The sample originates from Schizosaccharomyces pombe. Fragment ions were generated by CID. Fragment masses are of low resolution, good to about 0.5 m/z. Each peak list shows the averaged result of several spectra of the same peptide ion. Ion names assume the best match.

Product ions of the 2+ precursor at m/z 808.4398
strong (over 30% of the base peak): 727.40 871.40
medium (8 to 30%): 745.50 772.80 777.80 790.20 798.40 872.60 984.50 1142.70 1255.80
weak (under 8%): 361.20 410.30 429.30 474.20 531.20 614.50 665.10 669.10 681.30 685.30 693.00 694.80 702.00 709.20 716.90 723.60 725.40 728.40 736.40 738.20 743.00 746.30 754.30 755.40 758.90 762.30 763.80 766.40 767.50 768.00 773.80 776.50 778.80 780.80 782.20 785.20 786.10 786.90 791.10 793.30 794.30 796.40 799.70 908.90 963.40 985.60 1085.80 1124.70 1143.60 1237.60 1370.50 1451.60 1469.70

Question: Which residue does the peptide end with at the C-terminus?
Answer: K, lysine.

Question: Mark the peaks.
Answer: b4 = 361.20; b5 = 474.20; b6 = 531.20; y13++ = 702.00; b8-H2O = 727.40; b8-H2O iso1 = 728.40; b8 = 745.50; y8 = 871.40; y8 iso1 = 872.60; y9 = 984.50; y9 iso1 = 985.60; y10 = 1085.80; y11-H2O = 1124.70; y11 = 1142.70; y11 iso1 = 1143.60; y12 = 1255.80; b15 = 1469.70

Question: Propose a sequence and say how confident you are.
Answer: GGVM(ox)IGTIPNSDVIVK
Conf.: 0.99
Also possible: none close

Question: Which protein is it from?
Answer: mRNA cap guanine-N(7) methyltransferase (pcm1, O74880), residues 218 to 233.

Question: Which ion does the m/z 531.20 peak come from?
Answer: That's b6 at m/z 531.20, in other words the first 6 residues (GGVMIG), charge 1+.